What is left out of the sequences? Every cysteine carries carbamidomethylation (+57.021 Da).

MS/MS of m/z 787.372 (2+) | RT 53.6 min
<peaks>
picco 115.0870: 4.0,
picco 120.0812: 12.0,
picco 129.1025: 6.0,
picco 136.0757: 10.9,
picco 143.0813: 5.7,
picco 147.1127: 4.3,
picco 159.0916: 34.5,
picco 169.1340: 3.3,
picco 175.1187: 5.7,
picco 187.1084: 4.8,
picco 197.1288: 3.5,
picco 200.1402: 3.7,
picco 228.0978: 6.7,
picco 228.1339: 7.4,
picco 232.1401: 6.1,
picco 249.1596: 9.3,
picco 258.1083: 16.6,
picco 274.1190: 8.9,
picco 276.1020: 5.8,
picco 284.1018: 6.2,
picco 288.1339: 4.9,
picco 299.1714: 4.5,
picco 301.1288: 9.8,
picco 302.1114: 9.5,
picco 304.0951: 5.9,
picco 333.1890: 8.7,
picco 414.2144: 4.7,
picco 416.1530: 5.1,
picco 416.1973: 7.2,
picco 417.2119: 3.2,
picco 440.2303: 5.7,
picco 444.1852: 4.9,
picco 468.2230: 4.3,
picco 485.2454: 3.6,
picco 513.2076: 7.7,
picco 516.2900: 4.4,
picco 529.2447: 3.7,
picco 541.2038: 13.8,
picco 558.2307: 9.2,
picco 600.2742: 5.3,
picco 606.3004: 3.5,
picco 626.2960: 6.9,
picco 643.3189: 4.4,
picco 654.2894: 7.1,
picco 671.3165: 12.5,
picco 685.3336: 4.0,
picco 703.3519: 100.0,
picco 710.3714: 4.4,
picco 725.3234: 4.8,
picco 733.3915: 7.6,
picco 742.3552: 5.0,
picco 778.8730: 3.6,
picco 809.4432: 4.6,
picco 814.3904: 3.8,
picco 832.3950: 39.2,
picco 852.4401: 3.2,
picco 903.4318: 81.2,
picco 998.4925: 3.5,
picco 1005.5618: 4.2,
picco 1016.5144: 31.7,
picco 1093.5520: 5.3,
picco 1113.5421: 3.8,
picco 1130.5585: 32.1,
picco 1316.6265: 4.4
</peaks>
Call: AADWNLAEPSWTGR (almost certain, 99%)
Formula: C70H100N20O22
Intensity explained: 75%
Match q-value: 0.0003
Organism: Psylliodes chrysocephalus
Residues the ladder does not order: S10-W11
Matched peaks:
<peaks>
picco 115.0870: 4.0 [a2],
picco 120.0812: 12.0 [n/a],
picco 129.1025: 6.0 [n/a],
picco 136.0757: 10.9 [n/a],
picco 143.0813: 5.7 [b2],
picco 147.1127: 4.3 [n/a],
picco 159.0916: 34.5 [W immonium],
picco 169.1340: 3.3 [n/a],
picco 175.1187: 5.7 [y1],
picco 187.1084: 4.8 [n/a],
picco 197.1288: 3.5 [n/a],
picco 200.1402: 3.7 [int. NL-CO],
picco 228.0978: 6.7 [n/a],
picco 228.1339: 7.4 [int. NL],
picco 232.1401: 6.1 [y2],
picco 249.1596: 9.3 [n/a],
picco 258.1083: 16.6 [b3],
picco 274.1190: 8.9 [int. SW],
picco 276.1020: 5.8 [n/a],
picco 284.1018: 6.2 [n/a],
picco 288.1339: 4.9 [int. WT],
picco 299.1714: 4.5 [int. NLA],
picco 301.1288: 9.8 [int. WN],
picco 302.1114: 9.5 [int. DW],
picco 304.0951: 5.9 [n/a],
picco 333.1890: 8.7 [y3],
picco 414.2144: 4.7 [int. WNL],
picco 416.1530: 5.1 [int. DWN],
picco 416.1973: 7.2 [n/a],
picco 417.2119: 3.2 [n/a],
picco 440.2303: 5.7 [n/a],
picco 444.1852: 4.9 [b4],
picco 468.2230: 4.3 [n/a],
picco 485.2454: 3.6 [n/a],
picco 513.2076: 7.7 [n/a],
picco 516.2900: 4.4 [n/a],
picco 529.2447: 3.7 [n/a],
picco 541.2038: 13.8 [b5-NH3],
picco 558.2307: 9.2 [b5],
picco 600.2742: 5.3 [n/a],
picco 606.3004: 3.5 [y5],
picco 626.2960: 6.9 [n/a],
picco 643.3189: 4.4 [a6],
picco 654.2894: 7.1 [b6-NH3],
picco 671.3165: 12.5 [b6],
picco 685.3336: 4.0 [n/a],
picco 703.3519: 100.0 [y6],
picco 710.3714: 4.4 [n/a],
picco 725.3234: 4.8 [b7-NH3],
picco 733.3915: 7.6 [n/a],
picco 742.3552: 5.0 [b7],
picco 778.8730: 3.6 [n/a],
picco 809.4432: 4.6 [n/a],
picco 814.3904: 3.8 [y7-H2O],
picco 832.3950: 39.2 [y7],
picco 852.4401: 3.2 [n/a],
picco 903.4318: 81.2 [y8],
picco 998.4925: 3.5 [n/a],
picco 1005.5618: 4.2 [n/a],
picco 1016.5144: 31.7 [y9],
picco 1093.5520: 5.3 [n/a],
picco 1113.5421: 3.8 [y10-NH3],
picco 1130.5585: 32.1 [y10],
picco 1316.6265: 4.4 [y11]
</peaks>

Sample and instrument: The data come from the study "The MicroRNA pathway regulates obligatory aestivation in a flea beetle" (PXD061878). The sample was prepared from Psylliodes chrysocephalus. The peptides come from proteins digested with trypsin. Fragmentation was carried out by HCD, with Q Exactive as the instrument.